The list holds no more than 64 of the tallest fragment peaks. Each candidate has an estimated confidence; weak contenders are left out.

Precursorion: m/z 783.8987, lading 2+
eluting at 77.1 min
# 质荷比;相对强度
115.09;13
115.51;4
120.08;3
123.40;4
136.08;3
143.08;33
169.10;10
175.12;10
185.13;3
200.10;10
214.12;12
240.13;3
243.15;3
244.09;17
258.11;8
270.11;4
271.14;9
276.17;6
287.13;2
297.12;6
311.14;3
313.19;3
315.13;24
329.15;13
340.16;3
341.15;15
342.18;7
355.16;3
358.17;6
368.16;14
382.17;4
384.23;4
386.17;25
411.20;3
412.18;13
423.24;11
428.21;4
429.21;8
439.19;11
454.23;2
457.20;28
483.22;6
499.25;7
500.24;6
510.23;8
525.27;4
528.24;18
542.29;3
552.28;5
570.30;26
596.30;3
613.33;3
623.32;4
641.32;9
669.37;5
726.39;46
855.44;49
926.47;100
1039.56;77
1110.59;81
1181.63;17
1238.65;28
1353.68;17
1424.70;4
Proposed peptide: AAADGAALAEGVFFTR
Probability: 99%
Next best: none
Chemical formula: C70H107N19O22
Precursor mass error: -0.6 ppm
Matched intensity: 84%
Backbone bonds with an ion: 14 of 15
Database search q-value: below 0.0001
Neutral mass: 1565.783 Da
Peak assignments:
115.09 → a2
120.08 → imm. F
143.08 → b2
175.12 → y1
185.13 → internal AL
200.10 → internal GAA
214.12 → b3
244.09 → internal ADG
258.11 → internal AAD
276.17 → y2
311.14 → b4-H2O
313.19 → internal GAAL
315.13 → internal AADG
329.15 → b4
358.17 → a5
368.16 → b5-H2O
386.17 → b5
423.24 → y3
429.21 → a6
439.19 → b6-H2O
457.20 → b6
500.24 → a7
510.23 → b7-H2O
528.24 → b7
570.30 → y4
613.33 → a8
623.32 → b8-H2O
641.32 → b8
669.37 → y5
726.39 → y6
855.44 → y7
926.47 → y8
1039.56 → y9
1110.59 → y10
1181.63 → y11
1238.65 → y12
1353.68 → y13

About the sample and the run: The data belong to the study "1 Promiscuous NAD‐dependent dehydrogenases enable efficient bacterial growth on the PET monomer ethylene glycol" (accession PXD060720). Sample source (organism): Paracoccus denitrificans SD1. Experimental condition: material: cells. Digestion enzyme: trypsin. The spectra come from Orbitrap Exploris 480, and fragmentation was by HCD.